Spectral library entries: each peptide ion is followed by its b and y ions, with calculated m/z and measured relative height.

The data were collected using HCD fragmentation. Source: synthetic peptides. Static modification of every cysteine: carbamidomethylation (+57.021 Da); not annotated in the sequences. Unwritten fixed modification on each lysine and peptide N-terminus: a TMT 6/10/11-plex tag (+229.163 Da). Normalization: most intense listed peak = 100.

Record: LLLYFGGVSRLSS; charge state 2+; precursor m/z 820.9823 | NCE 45
193.0819: 4% [y2]
306.1660: 1% [y3]
343.2543: 100% [b1]
456.3383: 67% [b2]
462.2671: 5% [y4]
549.2991: 4% [y5]
569.4224: 44% [b3]
648.3675: 1% [y6]
668.4030: 1% [b10^2]
705.3890: 2% [y7]
732.4857: 24% [b4]
762.4105: 6% [y8]
879.5541: 4% [b5]
909.4789: 5% [y9]
936.5756: 5% [b6]
993.5970: 10% [b7]
1072.5422: 6% [y10]
1092.6655: 1% [b8]
1179.6975: 1% [b9]
1185.6262: 5% [y11]
1298.7103: 3% [y12]

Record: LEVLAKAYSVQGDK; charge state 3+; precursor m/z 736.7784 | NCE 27
338.6950: 1% [y4^2]
343.2543: 27% [b1]
376.2757: 100% [y1]
472.2969: 26% [b2]
548.3242: 26% [y3]
556.8758: 37% [b6^2]
571.3653: 14% [b3]
592.3943: 50% [b7^2]
673.9260: 65% [b8^2]
676.3827: 29% [y4]
684.4493: 10% [b4]
717.4421: 43% [b9^2]
727.4244: 14% [y9^2]
755.4865: 5% [b5]
762.9429: 17% [y10^2]
766.9763: 31% [b10^2]
775.4511: 11% [y5]
819.4850: 13% [y11^2]
831.0056: 23% [b11^2]
859.5163: 6% [b12^2]
862.4832: 15% [y6]
869.0192: 15% [y12^2]
917.0297: 49% [b13^2]
933.5405: 16% [y13^2]
1096.5836: 5% [y8]

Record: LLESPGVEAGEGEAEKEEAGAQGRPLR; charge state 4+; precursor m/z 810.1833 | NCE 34
175.1190: 21% [y1]
271.1821: 1% [y4^2]
299.6928: 1% [y5^2]
343.2543: 29% [b1]
385.2558: 18% [y3]
399.2407: 1% [y7^2]
427.7514: 2% [y8^2]
456.3383: 24% [b2]
463.2700: 20% [y9^2]
514.2968: 7% [y12^3]
541.3569: 1% [y4]
580.9900: 8% [y14^3]
585.3809: 58% [b3]
592.3126: 2% [y11^2]
598.3784: 2% [y5]
624.0042: 2% [y15^3]
643.0114: 13% [y16^3]
672.4130: 77% [b4]
686.0255: 3% [y17^3]
705.0327: 8% [y18^3]
726.4370: 1% [y6]
769.4657: 4% [b5]
770.9415: 9% [y12^2]
797.4741: 2% [y7]
804.7487: 3% [y21^3]
823.7559: 2% [y22^3]
826.4872: 100% [b6]
835.4628: 3% [y13^2]
854.4955: 3% [y8]
856.1068: 15% [y23^3]
870.9813: 15% [y14^2]
885.1175: 6% [y24^3]
925.5556: 31% [b7]
928.1317: 1% [y25^3]
935.5026: 4% [y15^2]
951.8259: 2% [b24^3]
964.0134: 22% [y16^2]
965.8264: 3% [y26^3]
1021.8715: 6% [b26^3]
1028.5347: 21% [y17^2]
1054.5981: 17% [b8]
1057.0454: 34% [y18^2]
1092.5640: 28% [y19^2]
1125.6353: 4% [b9]
1157.0968: 24% [b18^2]
1182.6567: 3% [b10]
1183.6178: 3% [y11]
1206.6195: 4% [y21^2]
1235.1302: 7% [y22^2]
1283.6566: 8% [y23^2]
1311.6993: 3% [b11]
1327.1726: 2% [y24^2]

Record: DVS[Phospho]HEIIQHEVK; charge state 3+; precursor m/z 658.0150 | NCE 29
345.1971: 15% [b1]
371.2265: 95% [y4^2]
376.2757: 95% [y1]
435.2558: 16% [y5^2]
439.1863: 53% [b5^2]
444.2656: 7% [b2]
475.3441: 84% [y2]
491.7978: 33% [y6^2]
495.7284: 38% [b6^2]
548.3398: 22% [y7^2]
552.2704: 21% [b7^2]
604.3867: 100% [y3]
612.8611: 10% [y8^2]
616.2997: 19% [b8^2]
681.3906: 13% [y9^2]
684.8292: 16% [b9^2]
741.4457: 93% [y4]
749.3505: 20% [b10^2]
869.5042: 33% [y5]
877.3654: 12% [b5]
982.5883: 11% [y6]
990.4495: 9% [b6]
1103.5336: 8% [b7]
1231.5922: 6% [b8]

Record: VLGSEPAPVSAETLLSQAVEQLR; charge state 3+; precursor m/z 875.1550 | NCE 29
175.1190: 19% [y1]
288.2030: 13% [y2]
329.2386: 6% [b1]
416.2616: 17% [y3]
545.3042: 24% [y4]
644.3726: 21% [y5]
715.4188: 69% [b5]
812.4716: 6% [b6]
843.4683: 29% [y7]
883.5087: 100% [b7]
930.5003: 78% [y8]
1043.5844: 55% [y9]
1079.6299: 37% [b9]
1156.6685: 19% [y10]
1166.6619: 14% [b10]
1237.6990: 8% [b11]
1257.7162: 19% [y11]
1366.7416: 6% [b12]
1386.7587: 7% [y12]
1467.7892: 7% [b13]
1544.8279: 6% [y14]

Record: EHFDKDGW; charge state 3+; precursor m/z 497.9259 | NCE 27
205.0972: 20% [y1]
248.6395: 23% [b2^2]
262.1186: 17% [y2]
322.1737: 8% [b3^2]
359.2128: 14% [b1]
379.6872: 39% [b4^2]
496.2717: 100% [b2]
498.7531: 17% [y6^2]
558.3161: 21% [b5^2]
615.8296: 42% [b6^2]
644.3403: 54% [b7^2]
734.4034: 28% [y4]
758.3671: 6% [b4]
849.4304: 43% [y5]
996.4988: 13% [y6]

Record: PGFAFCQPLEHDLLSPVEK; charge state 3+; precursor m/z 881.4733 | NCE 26
351.2234: 2% [y4^2]
376.2757: 18% [y1]
505.3183: 11% [y2]
531.3129: 3% [b3]
602.3500: 4% [b4]
604.3867: 3% [y3]
633.8664: 28% [y9^2]
698.3877: 6% [y10^2]
701.4395: 100% [y4]
749.4184: 5% [b5]
757.3766: 22% [b11^2]
788.4716: 91% [y5]
803.4561: 16% [y12^2]
814.8901: 72% [b12^2]
867.4854: 4% [y13^2]
871.4321: 89% [b13^2]
901.5556: 37% [y6]
909.4490: 3% [b6]
927.9741: 71% [b14^2]
971.4902: 39% [b15^2]
1014.6396: 15% [y7]
1037.5076: 20% [b7]
1129.6666: 13% [y8]
1134.0720: 3% [b18^2]
1247.6444: 4% [b9]
1266.7255: 6% [y9]
1376.6870: 7% [b10]

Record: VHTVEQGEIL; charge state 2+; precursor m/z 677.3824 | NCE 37
132.1019: 4% [y1]
245.1860: 16% [y2]
329.2386: 13% [b1]
398.2318: 47% [b5^2]
462.2610: 62% [b6^2]
466.2975: 29% [b2]
490.7718: 100% [b7^2]
555.2931: 51% [b8^2]
567.3452: 40% [b3]
666.4136: 42% [b4]
795.4562: 43% [b5]
923.5148: 9% [b6]
980.5363: 10% [b7]
1109.5789: 17% [b8]

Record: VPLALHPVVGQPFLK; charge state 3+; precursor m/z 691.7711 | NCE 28
329.2386: 19% [b1]
367.2441: 11% [y4^2]
376.2757: 14% [y1]
430.7814: 57% [b6^2]
479.3078: 11% [b7^2]
489.3598: 8% [y2]
509.3184: 4% [y7^2]
528.8420: 52% [b8^2]
539.3754: 2% [b3]
578.3762: 54% [b9^2]
606.8870: 22% [b10^2]
607.3790: 61% [y9^2]
610.4125: 12% [b4]
636.4282: 5% [y3]
670.9162: 84% [b11^2]
675.9084: 7% [y10^2]
723.4966: 48% [b5]
733.4810: 100% [y4]
792.9768: 3% [b13^2]
849.5189: 2% [b14^2]
860.5555: 46% [b6]
861.5396: 21% [y5]
873.0374: 14% [y14^2]
918.5610: 35% [y6]
1017.6295: 21% [y7]
1116.6979: 3% [y8]
1212.7666: 2% [b10]
1213.7506: 21% [y9]

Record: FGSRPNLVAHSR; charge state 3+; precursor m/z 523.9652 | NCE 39
175.1190: 100% [y1]
200.1086: 5% [y3^2]
262.1510: 20% [y2]
339.2003: 35% [b4^2]
377.2386: 15% [b1]
399.2099: 15% [y3]
434.2601: 15% [b2]
444.7481: 10% [b6^2]
447.2512: 10% [y8^2]
470.2470: 70% [y4]
501.2901: 20% [b7^2]
521.2921: 30% [b3]
550.8243: 40% [b8^2]
569.3154: 50% [y5]
586.3429: 90% [b9^2]
597.3286: 25% [y11^2]
654.8724: 25% [b10^2]
682.3995: 20% [y6]
698.3884: 30% [b11^2]
796.4424: 15% [y7]
893.4952: 70% [y8]
1171.6785: 15% [b9]

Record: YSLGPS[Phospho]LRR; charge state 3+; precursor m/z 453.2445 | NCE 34
166.1137: 3% [y2^2]
175.1190: 36% [y1]
222.6557: 17% [y3^2]
331.2201: 2% [y2]
393.2336: 22% [b1]
444.3041: 2% [y3]
480.2656: 100% [b2]
593.3496: 46% [b3]
650.3711: 58% [b4]